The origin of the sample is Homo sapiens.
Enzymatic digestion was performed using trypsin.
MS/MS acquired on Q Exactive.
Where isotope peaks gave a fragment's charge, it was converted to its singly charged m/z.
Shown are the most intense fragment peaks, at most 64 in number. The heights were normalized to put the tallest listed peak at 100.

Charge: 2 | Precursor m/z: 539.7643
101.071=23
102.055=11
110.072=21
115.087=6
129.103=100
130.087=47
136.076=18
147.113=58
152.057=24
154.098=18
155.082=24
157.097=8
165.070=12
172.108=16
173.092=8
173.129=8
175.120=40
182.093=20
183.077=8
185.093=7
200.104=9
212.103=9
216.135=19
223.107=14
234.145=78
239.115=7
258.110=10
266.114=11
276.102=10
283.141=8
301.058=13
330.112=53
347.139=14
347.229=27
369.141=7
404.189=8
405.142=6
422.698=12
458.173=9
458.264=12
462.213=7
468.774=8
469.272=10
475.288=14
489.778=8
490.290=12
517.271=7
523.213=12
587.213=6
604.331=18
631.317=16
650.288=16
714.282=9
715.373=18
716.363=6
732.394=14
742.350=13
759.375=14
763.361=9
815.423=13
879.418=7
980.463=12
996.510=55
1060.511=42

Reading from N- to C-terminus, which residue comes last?
That is lysine (K).

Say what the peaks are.
147.113 is y1, 234.145 is y2, 347.229 is y3, 475.288 is y4, 604.331 is y5, 732.394 is y6, 879.418 is y7, 200.104 is b2, 347.139 is b3, 129.103 is y1-H2O, 130.087 is y1-NH3, 216.135 is y2-H2O, 458.264 is y4-NH3, 815.423 is y7-CH4SO, 182.093 is b2-H2O, 183.077 is b2-NH3, 283.141 is b3-CH4SO, 330.112 is b3-NH3, 458.173 is b4-NH3, 587.213 is b5-NH3, 714.282 is b6-H2O, 101.071 is a1, 172.108 is a2, 258.110 is int(QE), 276.102 is int(M[Oxidation]Q), 405.142 is int(M[Oxidation]QE), 102.055 is imm E

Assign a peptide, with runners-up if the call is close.
QAM[Oxidation]QEQLSK - 0.99

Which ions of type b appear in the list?
b2 and b3.